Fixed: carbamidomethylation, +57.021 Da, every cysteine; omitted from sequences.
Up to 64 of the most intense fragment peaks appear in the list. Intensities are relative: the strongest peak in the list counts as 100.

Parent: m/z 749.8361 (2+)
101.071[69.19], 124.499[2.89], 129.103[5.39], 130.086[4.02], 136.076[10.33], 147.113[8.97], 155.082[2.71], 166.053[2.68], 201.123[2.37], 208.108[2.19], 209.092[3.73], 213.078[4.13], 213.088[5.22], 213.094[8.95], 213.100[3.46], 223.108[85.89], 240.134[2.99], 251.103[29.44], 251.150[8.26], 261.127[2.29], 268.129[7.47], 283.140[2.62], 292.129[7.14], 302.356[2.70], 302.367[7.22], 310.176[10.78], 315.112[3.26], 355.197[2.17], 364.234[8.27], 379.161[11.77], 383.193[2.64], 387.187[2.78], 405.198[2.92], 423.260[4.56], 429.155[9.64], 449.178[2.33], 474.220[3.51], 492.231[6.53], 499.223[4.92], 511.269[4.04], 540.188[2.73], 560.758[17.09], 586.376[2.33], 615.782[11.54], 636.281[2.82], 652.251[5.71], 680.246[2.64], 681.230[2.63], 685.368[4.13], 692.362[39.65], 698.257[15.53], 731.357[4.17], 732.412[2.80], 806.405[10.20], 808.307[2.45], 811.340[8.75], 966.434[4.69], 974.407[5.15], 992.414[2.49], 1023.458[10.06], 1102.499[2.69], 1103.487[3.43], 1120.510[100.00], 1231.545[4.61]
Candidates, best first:
- SYQPGCNPGDIYK | 99%
Theoretical neutral mass: 1497.6558 Da | Mass error: +1.2 ppm | Intensity explained: 74% | Precursor neutral mass: 1497.658 Da | Specificity: one end was not made by the enzyme | Order taken from the database: S1-Y2, P8-D10
Peak identities: y1 (147.11); y2 (310.18); y3 (423.26); y6 (692.36); y7 (806.41); y8 (966.43); y9 (1023.46); y10 (1120.51); y10^2+ (560.76); b2 (251.10); b3 (379.16); y1-H2O (129.10); y1-NH3 (130.09); y10-H2O (1102.50); y10-NH3 (1103.49); y11-NH3 (1231.55); y11-H2O^2+ (615.78); a2 (223.11); internal PG (155.08); internal QPG (283.14); internal YQ (292.13); internal PGC (315.11); internal PGDI (383.19); internal PGCN (429.16); imm. Q (101.07); imm. Y (136.08)

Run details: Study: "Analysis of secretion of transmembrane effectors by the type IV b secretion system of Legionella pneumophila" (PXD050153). The sample was taken from Legionella pneumophila. Digestion enzyme: trypsin. The instrument in this experiment was Q Exactive; ions were fragmented by HCD.